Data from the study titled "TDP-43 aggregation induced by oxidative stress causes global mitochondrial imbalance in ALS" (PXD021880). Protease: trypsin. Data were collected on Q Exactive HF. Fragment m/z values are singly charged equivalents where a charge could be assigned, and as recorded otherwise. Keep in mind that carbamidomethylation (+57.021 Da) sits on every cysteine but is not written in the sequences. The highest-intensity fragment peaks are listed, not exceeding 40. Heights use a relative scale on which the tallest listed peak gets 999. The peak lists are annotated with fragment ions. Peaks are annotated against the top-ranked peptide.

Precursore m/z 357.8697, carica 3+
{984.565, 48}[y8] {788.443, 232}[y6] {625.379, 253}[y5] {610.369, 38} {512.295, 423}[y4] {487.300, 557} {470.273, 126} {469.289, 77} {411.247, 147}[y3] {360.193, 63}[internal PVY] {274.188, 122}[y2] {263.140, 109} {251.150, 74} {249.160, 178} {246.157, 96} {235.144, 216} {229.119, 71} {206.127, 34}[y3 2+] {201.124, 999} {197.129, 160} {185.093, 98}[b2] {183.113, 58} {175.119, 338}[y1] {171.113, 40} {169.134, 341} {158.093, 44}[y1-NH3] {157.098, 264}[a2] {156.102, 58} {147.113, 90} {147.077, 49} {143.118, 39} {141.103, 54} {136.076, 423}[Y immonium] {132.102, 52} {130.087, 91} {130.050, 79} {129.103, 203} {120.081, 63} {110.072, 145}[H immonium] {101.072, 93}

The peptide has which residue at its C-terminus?
Arginine (R)

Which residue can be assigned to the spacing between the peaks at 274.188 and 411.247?
Gap 137.059: histidine (H), residue mass 137.059.

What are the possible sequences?
SPVYITHVR
Confidence: almost certain, 99%

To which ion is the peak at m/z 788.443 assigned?
The peak at m/z 788.443 comes from y6, that is, the last 6 residues (YITHVR), charge 1+.

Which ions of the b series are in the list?
b2.

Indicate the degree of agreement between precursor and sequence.
The theoretical m/z is 357.8697, which gives an error of 0.0 ppm.